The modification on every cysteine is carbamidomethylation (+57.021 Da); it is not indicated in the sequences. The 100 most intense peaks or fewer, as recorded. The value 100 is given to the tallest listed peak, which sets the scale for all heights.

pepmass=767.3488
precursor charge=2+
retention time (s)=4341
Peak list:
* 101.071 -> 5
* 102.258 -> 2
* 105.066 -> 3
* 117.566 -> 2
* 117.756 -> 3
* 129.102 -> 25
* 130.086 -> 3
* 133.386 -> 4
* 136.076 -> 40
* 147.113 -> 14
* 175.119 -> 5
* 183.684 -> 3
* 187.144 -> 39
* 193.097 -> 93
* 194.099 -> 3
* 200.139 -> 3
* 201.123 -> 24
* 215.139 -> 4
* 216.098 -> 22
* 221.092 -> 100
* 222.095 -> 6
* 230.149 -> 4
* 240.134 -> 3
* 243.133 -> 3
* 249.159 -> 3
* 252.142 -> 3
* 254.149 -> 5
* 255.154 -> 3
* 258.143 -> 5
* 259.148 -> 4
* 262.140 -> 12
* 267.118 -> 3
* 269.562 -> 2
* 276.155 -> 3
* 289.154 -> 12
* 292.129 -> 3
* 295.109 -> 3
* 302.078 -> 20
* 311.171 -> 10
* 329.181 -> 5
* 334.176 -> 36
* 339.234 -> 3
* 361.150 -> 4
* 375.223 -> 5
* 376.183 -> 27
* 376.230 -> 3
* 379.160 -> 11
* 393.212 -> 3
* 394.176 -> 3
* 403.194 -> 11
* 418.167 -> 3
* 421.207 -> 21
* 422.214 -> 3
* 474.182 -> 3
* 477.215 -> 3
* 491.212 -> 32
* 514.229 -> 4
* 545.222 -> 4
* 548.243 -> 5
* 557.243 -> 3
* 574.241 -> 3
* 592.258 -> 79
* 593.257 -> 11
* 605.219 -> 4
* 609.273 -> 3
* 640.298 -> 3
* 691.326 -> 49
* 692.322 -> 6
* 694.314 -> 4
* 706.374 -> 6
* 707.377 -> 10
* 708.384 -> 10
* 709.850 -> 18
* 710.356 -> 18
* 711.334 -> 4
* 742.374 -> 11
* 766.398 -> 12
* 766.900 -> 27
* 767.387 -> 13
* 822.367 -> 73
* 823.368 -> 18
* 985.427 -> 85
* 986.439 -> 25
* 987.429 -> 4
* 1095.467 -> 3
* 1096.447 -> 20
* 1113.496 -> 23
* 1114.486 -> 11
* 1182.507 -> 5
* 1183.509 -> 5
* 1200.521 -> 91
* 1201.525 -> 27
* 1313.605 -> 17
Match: GYLSQYMVTDNDK (confident, 99%)
Modifications: none | Formula: C66H100N16O24S | Calculated monoisotopic mass: 1532.6817 Da | Error: +0.9 ppm | Matched intensity: 75% | Bond coverage: 11 of 12 | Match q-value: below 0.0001 | Observed mass: 1532.683 Da | Residues whose order the peaks leave open: G1-Y2
Interpreted peaks:
y1: 147.113
y2: 262.140
y3: 376.183
y4: 491.212
y5: 592.258
y6: 691.326
y7: 822.367
y8: 985.427
y9: 1113.496
y9²⁺: 557.243
y10: 1200.521
y11: 1313.605
b2: 221.092
b3: 334.176
b4: 421.207
y1-H2O: 129.102
y1-NH3: 130.086
y4-NH3: 474.182
y9-H2O²⁺: 548.243
y10-H2O: 1182.507
b4-H2O: 403.194
b6-H2O: 694.314
a2: 193.097
a4: 393.212
internal LS: 201.123
internal SQ: 216.098
internal YM-CO: 267.118
internal QY: 292.129
internal YM: 295.109
internal LSQ-H2O: 311.171
internal LSQ: 329.181
internal SQY-H2O: 361.150
internal SQY: 379.160
imm Q: 101.071
imm Y: 136.076
a2 iso1: 194.099
b2 iso1: 222.095
b4 iso1: 422.214
y5 iso1: 593.257
y7 iso1: 823.368
y8 iso1: 986.439
y10-H2O iso1: 1183.509
y10 iso1: 1201.525

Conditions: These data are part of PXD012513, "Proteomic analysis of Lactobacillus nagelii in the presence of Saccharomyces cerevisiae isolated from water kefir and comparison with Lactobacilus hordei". The sample: organism: Liquorilactobacillus hordei; strain: TMW 1.1822; material: whole culture cells; treatment: none (single culture); time: 10 hour; medium: water kefir medium. The protease here was trypsin. The mass spectrometer used was Q Exactive HF, with HCD as the fragmentation method.